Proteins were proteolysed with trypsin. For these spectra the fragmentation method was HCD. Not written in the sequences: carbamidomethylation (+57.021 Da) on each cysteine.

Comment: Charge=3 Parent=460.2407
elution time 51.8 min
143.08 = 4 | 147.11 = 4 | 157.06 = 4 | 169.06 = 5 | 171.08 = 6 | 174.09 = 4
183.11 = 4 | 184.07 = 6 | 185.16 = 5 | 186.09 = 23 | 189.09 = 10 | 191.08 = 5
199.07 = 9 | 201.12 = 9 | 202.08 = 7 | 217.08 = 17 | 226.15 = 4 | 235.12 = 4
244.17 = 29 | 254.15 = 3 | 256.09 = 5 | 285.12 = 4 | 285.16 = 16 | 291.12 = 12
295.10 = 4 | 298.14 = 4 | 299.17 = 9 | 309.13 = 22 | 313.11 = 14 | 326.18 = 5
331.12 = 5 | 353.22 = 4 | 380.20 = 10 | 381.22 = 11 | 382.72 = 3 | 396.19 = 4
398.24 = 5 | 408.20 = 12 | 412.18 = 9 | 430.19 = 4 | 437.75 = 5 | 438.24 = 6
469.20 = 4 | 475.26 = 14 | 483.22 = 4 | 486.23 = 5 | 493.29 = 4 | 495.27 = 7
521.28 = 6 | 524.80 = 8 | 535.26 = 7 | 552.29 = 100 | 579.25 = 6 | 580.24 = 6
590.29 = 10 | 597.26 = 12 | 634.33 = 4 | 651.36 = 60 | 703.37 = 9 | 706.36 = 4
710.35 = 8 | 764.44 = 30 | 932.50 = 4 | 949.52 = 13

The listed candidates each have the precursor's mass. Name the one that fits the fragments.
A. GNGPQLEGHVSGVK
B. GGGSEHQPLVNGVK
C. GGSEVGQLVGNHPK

Choice C, GGSEVGQLVGNHPK.

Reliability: 99%
Matched peaks:
  147.11 y1
  174.09 a3
  184.07 b3-H2O
  186.09 GQ internal
  189.09 SE-CO internal
  199.07 SE-H2O internal
  202.08 b3
  217.08 SE internal
  226.15 y2-H2O
  235.12 HP internal
  244.17 y2
  285.16 VGQ internal
  299.17 GQL internal
  309.13 GNH internal
  313.11 b4-H2O
  326.18 y6 2+
  331.12 b4
  381.22 y3
  382.72 y7 2+
  398.24 VGQL internal
  408.20 VGNH internal
  412.18 b5-H2O
  430.19 b5
  438.24 y8-NH3 2+
  469.20 b6-H2O
  475.26 y9 2+
  495.27 y4
  524.80 y10 2+
  535.26 y5-NH3
  552.29 y5
  597.26 b7-H2O
  634.33 y6-NH3
  651.36 y6
  710.35 b8-H2O
  764.44 y7
  932.50 y9-NH3
  949.52 y9